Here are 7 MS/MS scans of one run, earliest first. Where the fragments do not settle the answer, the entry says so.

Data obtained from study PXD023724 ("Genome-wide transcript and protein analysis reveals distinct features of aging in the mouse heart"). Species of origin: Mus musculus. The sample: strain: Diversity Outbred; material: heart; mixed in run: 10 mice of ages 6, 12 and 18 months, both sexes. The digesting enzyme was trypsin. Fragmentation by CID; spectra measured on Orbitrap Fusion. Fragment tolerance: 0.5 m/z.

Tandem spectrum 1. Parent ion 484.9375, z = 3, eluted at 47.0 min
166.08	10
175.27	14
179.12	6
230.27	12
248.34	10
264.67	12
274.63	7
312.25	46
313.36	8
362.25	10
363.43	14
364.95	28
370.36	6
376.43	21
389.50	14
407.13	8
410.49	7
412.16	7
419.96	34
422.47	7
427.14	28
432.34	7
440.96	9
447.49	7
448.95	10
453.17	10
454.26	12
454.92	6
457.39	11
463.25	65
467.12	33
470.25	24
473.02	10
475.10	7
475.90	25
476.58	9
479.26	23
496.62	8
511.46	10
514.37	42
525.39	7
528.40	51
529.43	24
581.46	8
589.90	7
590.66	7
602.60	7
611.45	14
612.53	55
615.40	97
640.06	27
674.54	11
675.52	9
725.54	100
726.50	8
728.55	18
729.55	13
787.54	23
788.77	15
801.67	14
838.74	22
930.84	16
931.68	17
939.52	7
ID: (+229.16)-EPVGILTSN(+0.98)HR, 0.98
Mods: a TMT 6/10/11-plex tag on the N-terminus and deamidation on N9 | Calculated monoisotopic mass: 1451.7935 Da | Bond coverage: 6 of 10
Fragment matches:
175.27,y1
312.25,y2
363.43,b5++
364.95,y6++
419.96,b6++
440.96,y8-H2O++
479.26,precursor-H2O+++
514.37,y4
612.53,b4
615.40,y5
640.06,b10++
725.54,b5
726.50,b5 M+1
728.55,y6
838.74,b6

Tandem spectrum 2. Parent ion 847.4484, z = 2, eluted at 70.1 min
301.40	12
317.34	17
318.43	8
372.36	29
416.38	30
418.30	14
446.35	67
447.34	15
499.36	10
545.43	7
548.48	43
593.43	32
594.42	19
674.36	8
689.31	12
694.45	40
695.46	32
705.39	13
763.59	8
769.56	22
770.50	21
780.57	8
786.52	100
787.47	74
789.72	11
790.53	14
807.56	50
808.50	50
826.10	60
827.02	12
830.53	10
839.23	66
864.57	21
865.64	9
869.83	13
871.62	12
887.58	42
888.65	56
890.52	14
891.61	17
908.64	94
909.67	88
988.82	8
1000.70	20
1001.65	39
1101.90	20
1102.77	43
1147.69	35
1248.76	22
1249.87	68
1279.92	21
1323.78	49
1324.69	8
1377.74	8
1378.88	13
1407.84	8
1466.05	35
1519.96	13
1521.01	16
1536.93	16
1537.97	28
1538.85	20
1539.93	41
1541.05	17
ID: (+229.16)-SQ(+0.98)FTITPGSEQIR, 0.99
Mods: a TMT 6/10/11-plex tag on the N-terminus and deamidation on Q2 | Calculated monoisotopic mass: 1692.8886 Da | Bond coverage: 9 of 12
Fragment matches:
317.34,b1
416.38,y3
418.30,a2
446.35,b2
447.34,b2 M+1
545.43,y4
593.43,b3
689.31,y12++ or y6
694.45,b4
769.56,y7-NH3
786.52,y7
790.53,b5-NH3
807.56,b5
887.58,y8
890.52,b6-H2O
891.61,b6-NH3
908.64,b6
1000.70,y9
1248.76,y11
1377.74,y12
1519.96,b12

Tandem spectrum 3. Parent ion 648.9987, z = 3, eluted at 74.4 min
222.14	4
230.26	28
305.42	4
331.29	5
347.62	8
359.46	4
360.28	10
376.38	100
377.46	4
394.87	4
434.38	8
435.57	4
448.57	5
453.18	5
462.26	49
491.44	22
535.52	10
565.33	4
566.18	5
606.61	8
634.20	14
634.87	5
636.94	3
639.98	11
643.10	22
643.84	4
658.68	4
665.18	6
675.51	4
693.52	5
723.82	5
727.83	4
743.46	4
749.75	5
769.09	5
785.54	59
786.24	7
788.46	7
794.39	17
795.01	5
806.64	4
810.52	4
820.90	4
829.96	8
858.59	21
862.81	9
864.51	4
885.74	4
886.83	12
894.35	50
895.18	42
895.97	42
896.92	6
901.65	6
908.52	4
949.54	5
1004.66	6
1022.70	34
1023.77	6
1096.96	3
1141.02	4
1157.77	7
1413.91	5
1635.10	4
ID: (+229.16)-GTFASLSELHC(+57.02)DK(+229.16), carrying a sodium ion in place of a proton (+21.982 Da) at an undetermined site, 0.90
Fragment matches:
359.46,y1-NH3
360.28,a2
376.38,y1
377.46,y1 M+1
491.44,y2
535.52,b3
606.61,b4
643.10,precursor-H2O+++
675.51,b5-H2O
693.52,b5
785.54,b12++
788.46,y4
806.64,b6
829.96,y12++
901.65,y5
1157.77,b9

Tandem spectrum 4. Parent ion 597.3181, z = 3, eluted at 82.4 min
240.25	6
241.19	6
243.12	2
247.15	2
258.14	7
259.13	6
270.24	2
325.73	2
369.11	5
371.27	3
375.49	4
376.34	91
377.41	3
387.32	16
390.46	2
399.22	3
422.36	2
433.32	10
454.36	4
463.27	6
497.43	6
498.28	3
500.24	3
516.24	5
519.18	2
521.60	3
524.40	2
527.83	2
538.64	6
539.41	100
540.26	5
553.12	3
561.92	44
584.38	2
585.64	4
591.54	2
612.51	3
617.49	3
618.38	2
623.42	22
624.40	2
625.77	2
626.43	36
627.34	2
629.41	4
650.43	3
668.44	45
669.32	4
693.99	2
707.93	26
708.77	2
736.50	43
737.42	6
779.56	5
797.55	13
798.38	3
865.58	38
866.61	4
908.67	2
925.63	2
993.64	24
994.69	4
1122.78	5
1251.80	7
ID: (+229.16)-M(+15.99)FVLEQEEYK(+229.16), 0.99
Mods: a TMT 6/10/11-plex tag on the N-terminus, oxidation on M1 and a TMT 6/10/11-plex tag on K10 | Calculated monoisotopic mass: 1788.9374 Da | Bond coverage: 8 of 9
Fragment matches:
270.24,y2++
376.34,y1
433.32,b5++
463.27,y5++
497.43,b6++
524.40,b2
527.83,y6++
539.41,y2
540.26,y2 M+1
561.92,b7++
617.49,b8-H2O++
623.42,b3
624.40,b3 M+1
626.43,b8++
650.43,y3-H2O
668.44,y3
669.32,y3 M+1
736.50,b4
737.42,b4 M+1
779.56,y4-H2O
797.55,y4
798.38,y4 M+1
865.58,b5
866.61,b5 M+1
925.63,y5
993.64,b6
994.69,b6 M+1
1122.78,b7
1251.80,b8

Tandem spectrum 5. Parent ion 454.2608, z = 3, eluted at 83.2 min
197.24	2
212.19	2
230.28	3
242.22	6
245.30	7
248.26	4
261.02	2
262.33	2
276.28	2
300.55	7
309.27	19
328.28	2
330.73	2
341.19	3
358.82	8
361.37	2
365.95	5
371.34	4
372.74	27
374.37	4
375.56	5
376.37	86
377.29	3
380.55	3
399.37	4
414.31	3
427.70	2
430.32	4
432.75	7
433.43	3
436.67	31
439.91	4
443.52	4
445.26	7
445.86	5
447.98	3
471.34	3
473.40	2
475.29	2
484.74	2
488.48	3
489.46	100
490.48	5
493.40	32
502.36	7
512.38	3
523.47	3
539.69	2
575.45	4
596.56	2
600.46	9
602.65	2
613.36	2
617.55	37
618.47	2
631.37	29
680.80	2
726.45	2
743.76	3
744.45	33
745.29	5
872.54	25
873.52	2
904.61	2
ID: MEIQEIQLK(+229.16), 0.65 or MELQEIQLK(+229.16), 0.35
These differ only by I and L, which have the same mass.
Fragment matches for the first candidate:
309.27,y3++
365.95,y4++
372.74,b6++
374.37,b3
376.37,y1
377.29,y1 M+1
430.32,y5++
436.67,b7++
489.46,y2
490.48,y2 M+1
493.40,b8++
502.36,b4
600.46,y3-NH3
613.36,b5-H2O
617.55,y3
618.47,y3 M+1
631.37,b5
744.45,b6
745.29,b6 M+1
872.54,b7
873.52,b7 M+1

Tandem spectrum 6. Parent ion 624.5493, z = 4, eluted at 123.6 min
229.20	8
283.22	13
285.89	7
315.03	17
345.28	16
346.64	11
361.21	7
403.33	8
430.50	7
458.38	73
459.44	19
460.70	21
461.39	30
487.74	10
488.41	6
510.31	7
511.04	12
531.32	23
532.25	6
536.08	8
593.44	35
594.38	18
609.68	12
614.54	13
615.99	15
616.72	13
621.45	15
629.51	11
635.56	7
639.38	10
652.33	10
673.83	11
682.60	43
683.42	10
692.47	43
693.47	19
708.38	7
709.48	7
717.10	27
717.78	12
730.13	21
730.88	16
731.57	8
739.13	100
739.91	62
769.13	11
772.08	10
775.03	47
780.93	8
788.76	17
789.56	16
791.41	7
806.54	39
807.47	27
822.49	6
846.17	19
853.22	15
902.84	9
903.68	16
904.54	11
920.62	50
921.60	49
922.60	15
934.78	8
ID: no confident match

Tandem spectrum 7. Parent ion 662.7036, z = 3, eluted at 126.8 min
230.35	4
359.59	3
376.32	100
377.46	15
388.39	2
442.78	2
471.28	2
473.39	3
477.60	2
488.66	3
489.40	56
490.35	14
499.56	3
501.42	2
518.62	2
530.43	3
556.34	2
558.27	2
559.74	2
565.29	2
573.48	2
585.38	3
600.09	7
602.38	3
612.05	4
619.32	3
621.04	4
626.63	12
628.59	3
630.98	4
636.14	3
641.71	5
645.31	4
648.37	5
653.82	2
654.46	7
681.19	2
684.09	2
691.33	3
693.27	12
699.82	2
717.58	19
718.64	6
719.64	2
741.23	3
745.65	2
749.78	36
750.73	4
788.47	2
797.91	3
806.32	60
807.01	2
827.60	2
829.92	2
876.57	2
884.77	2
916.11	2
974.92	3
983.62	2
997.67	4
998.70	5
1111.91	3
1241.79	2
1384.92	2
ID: (+229.16)-SAYLM(+31.99)GLNSADLLK(+229.16), 0.85
Mods: a TMT 6/10/11-plex tag on the N-terminus, dioxidation on M5 and a TMT 6/10/11-plex tag on K14 | Calculated monoisotopic mass: 1985.0909 Da | Bond coverage: 9 of 13
Fragment matches:
376.32,y1
377.46,y1 M+1
388.39,b2
489.40,y2
490.35,y2 M+1
499.56,b7++
556.34,b8++
600.09,b9++
602.38,y3
626.63,b10-H2O++
693.27,b11++
717.58,y4
749.78,b12++
788.47,y5
806.32,b13++
827.60,b5
997.67,b7